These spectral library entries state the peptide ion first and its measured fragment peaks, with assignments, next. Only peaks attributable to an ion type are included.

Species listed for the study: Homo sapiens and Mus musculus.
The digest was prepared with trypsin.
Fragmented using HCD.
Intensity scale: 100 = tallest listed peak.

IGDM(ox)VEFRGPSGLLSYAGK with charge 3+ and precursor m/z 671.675
120.081 = 42.4 immonium F
129.102 = 94.1 y1-H2O
130.086 = 43.5 y1-NH3
136.076 = 37.9 immonium Y
143.118 = 17.5 a2
147.113 = 55.4 y1
171.113 = 21.5 b2
173.128 = 20.3 internal-LS-CO
183.114 = 13.0 internal-LS-H2O
187.108 = 19.8 y2-NH3
201.123 = 18.4 internal-LS
204.134 = 43.2 y2
229.118 = 15.8 internal-VE
242.114 = 39.9 internal-GPS
275.172 = 35.5 y3
286.141 = 20.8 b3
311.172 = 25.3 y6-NH3^2+
320.089 = 14.0 internal-GDM(ox)
438.239 = 17.0 y4
525.265 = 22.8 y5
741.391 = 44.1 y14^2+
741.892 = 44.6 y14^2+ M+1
790.928 = 35.2 y15^2+
791.427 = 47.0 y8-NH3
864.440 = 27.7 y16^2+
918.469 = 78.2 y18-CH4SO^2+
921.958 = 26.3 y17^2+
950.464 = 100.0 y18^2+
How sure: 0.99

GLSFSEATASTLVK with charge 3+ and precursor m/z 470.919
120.081 = 78.6 immonium F
129.102 = 42.3 y1-H2O
130.086 = 21.7 y1-NH3
143.118 = 100.0 a2
147.113 = 45.9 y1
171.112 = 36.8 b2
258.146 = 8.4 b3
547.350 = 16.3 y5
618.383 = 19.2 y6
719.434 = 16.4 y7
790.466 = 12.2 y8
988.530 = 14.5 y10-H2O
How sure: 0.99

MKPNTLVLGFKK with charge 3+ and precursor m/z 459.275
120.081 = 10.3 immonium F
129.102 = 100.0 y1-H2O
130.086 = 7.0 y1-NH3
147.113 = 10.9 y1
260.143 = 2.9 b2
275.208 = 7.9 y2
295.139 = 3.5 internal-PNT-H2O
296.695 = 3.8 y5^2+
313.150 = 9.2 internal-PNT
334.183 = 2.0 b6-H2O^2+
422.279 = 2.6 y3
426.235 = 4.7 internal-PNTL
479.298 = 22.5 y4
525.304 = 3.2 internal-PNTLV
554.275 = 2.1 b5-H2O
555.255 = 3.0 b5-NH3
558.842 = 11.1 y10^2+
572.286 = 7.8 b5
592.382 = 24.5 y5
685.369 = 7.3 b6
691.451 = 18.6 y6
784.437 = 4.3 b7
905.582 = 6.0 y8
1019.623 = 6.5 y9
How sure: 0.99

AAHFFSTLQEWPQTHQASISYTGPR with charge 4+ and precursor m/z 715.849
110.071 = 27.3 immonium H
115.087 = 7.3 a2
120.081 = 17.0 immonium F
136.076 = 14.5 immonium Y
159.076 = 8.3 internal-AS
159.091 = 56.1 immonium W
173.128 = 10.1 internal-SI-CO
201.124 = 10.4 internal-SI
226.118 = 9.0 internal-PQ
242.150 = 6.8 internal-LQ
258.108 = 8.3 internal-QE
280.141 = 10.1 b3
327.167 = 7.7 internal-PQT
427.208 = 11.1 b4
430.237 = 5.8 y4
464.227 = 6.5 internal-PQTH
574.278 = 12.6 b5
593.305 = 10.5 y5
659.335 = 9.3 y12^2+
662.323 = 7.3 y6-H2O
680.337 = 24.6 y6
744.343 = 25.0 b7-H2O
762.355 = 19.8 b7
762.886 = 6.3 y14-H2O^2+
763.368 = 19.7 b13-H2O^2+
771.887 = 100.0 y14^2+
793.420 = 7.4 y7
856.418 = 13.4 y15-NH3^2+
857.429 = 17.5 b8-H2O
864.927 = 33.8 y15^2+
875.438 = 13.1 b8
880.443 = 15.0 y8
920.456 = 14.2 y16-H2O^2+
920.936 = 7.6 y16-NH3^2+
929.452 = 15.2 y16^2+
951.490 = 25.4 y9
984.964 = 10.3 y17-NH3^2+
985.465 = 17.0 y17-NH3^2+ M+1
993.475 = 10.9 y17^2+
1003.510 = 10.7 b9
1079.549 = 17.1 y10
1132.540 = 24.7 b10
1216.613 = 14.6 y11
1317.649 = 11.0 y12
How sure: 0.99

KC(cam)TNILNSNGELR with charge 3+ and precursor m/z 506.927
175.118 = 24.1 y1
200.140 = 5.3 internal-NI-CO
202.082 = 6.6 internal-NS
216.097 = 4.8 internal-TN
228.134 = 9.1 internal-NI
270.193 = 4.9 y2-H2O
288.202 = 24.0 y2
329.180 = 9.1 internal-TNI
376.128 = 5.3 internal-C(cam)TN
474.265 = 25.4 y4
487.195 = 25.9 b4-NH3
489.212 = 5.8 internal-C(cam)TNI
504.222 = 34.4 b4
588.310 = 28.2 y5
599.300 = 6.9 b5-H2O
600.280 = 25.6 b5-NH3
617.307 = 85.0 b5
658.320 = 6.1 y6-NH3
675.341 = 39.8 y6
730.385 = 13.8 b6
771.372 = 14.5 y7-H2O
772.359 = 40.3 y7-NH3
789.384 = 100.0 y7
844.431 = 11.2 b7
885.439 = 6.5 y8-NH3
902.465 = 8.4 y8
How sure: 0.99